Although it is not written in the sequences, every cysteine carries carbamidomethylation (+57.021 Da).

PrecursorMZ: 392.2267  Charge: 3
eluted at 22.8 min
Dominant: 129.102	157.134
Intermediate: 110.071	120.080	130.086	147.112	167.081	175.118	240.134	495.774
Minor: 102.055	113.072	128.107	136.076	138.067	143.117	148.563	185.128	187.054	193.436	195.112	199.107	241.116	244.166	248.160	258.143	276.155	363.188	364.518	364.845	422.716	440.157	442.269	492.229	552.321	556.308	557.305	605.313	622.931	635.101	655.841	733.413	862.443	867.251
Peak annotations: 147.112 y1, 276.155 y2, 363.188 y3, 492.229 y4, 605.313 y5, 733.413 y6, 862.443 y7, 495.774 y8(2+), 552.321 y9(2+), 185.128 b2, 442.269 b4, 129.102 y1-H2O, 130.086 y1-NH3, 258.143 y2-H2O, 422.716 y7-H2O(2+), 157.134 a2, 102.055 E immonium
Assignment: ALKEKIESEK, 99%
Formula: C51H91N13O18
Monoisotopic mass: 1173.6605 Da
Error: -1.9 ppm
Share of listed intensity explained: 65%
Bond coverage: 9 of 9
Measured neutral mass: 1173.658 Da
Stretches of unproven order: none

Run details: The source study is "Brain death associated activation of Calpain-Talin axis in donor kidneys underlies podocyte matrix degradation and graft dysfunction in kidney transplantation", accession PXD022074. This one is from Homo sapiens. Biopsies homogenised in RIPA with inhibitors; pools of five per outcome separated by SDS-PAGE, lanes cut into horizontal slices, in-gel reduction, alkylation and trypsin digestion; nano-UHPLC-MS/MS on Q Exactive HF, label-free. Conditions of this sample: run type: fraction series; material: kidney cortex biopsy, pooled; fraction: gel slice 12. Proteins were cut into peptides with trypsin. The instrument in this experiment was Q Exactive HF.